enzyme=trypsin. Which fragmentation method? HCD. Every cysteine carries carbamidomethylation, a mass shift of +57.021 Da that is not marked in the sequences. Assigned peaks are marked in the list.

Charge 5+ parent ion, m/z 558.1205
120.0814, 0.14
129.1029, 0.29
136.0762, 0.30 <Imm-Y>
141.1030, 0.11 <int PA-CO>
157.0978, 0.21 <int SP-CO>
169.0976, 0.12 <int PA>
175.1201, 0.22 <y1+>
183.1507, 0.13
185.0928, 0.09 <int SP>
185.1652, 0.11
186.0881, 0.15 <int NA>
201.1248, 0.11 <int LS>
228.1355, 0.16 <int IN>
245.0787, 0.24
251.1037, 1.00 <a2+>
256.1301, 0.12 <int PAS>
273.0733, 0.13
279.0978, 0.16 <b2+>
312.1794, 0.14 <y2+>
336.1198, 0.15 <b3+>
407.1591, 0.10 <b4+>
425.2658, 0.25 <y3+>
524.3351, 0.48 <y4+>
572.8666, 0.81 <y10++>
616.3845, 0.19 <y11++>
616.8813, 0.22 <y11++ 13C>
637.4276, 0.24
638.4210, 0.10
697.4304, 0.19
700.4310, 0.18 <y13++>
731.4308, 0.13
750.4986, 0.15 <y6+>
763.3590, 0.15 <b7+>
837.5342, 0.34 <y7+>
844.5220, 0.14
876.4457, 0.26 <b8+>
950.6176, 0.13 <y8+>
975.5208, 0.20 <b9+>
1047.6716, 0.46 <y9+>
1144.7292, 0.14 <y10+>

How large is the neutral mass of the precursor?
2785.566 Da, found by subtracting 1.00728 from the m/z and multiplying the difference by 5.

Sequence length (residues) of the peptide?
It contains 26 residues.

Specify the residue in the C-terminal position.
Arginine, symbol R.

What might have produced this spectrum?
DYGALKDIVINANPASPPLSLLVLHR (confident)

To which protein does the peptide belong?
Aminoacyl tRNA synthase complex-interacting multifunctional protein 2 (AIMP2, Q13155), residues 115 to 140.